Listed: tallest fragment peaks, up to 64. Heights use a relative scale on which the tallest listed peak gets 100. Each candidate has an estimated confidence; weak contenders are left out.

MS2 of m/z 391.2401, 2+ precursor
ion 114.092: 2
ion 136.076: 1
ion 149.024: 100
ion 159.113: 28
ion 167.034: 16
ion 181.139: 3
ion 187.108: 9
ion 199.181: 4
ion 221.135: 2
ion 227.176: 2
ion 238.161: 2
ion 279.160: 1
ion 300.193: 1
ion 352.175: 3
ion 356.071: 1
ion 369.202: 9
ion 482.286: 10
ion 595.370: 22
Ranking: {"SVLIMGR(+6)": "99%"}
Mods: a heavy SILAC label on R7; Formula: C27[13C]6H62N10O9S; Calculated mass: 780.4623 Da; Explained intensity: 44%; Cleavages seen: 5 of 6; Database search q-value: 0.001; From protein: Glutamine--fructose-6-phosphate aminotransferase [isomerizing] 1 (GFPT1, Q06210)
Peak labels: a2 at 159.113, y5 at 595.370, y4 at 482.286, y3 at 369.202, b2 at 187.108, LI-CO internal at 199.181, y1 at 181.139, y3-NH3 at 352.175, LI internal at 227.176, y2 at 238.161, y2-NH3 at 221.135, b3 at 300.193

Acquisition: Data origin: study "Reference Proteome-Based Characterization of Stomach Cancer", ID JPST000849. This one is from Homo sapiens. Sample details: strain: SNU-16; material: cells; health: stomach cancer; fraction: fraction 6. Proteolytic enzyme: trypsin. Acquisition details: instrument Q Exactive, fragmentation HCD.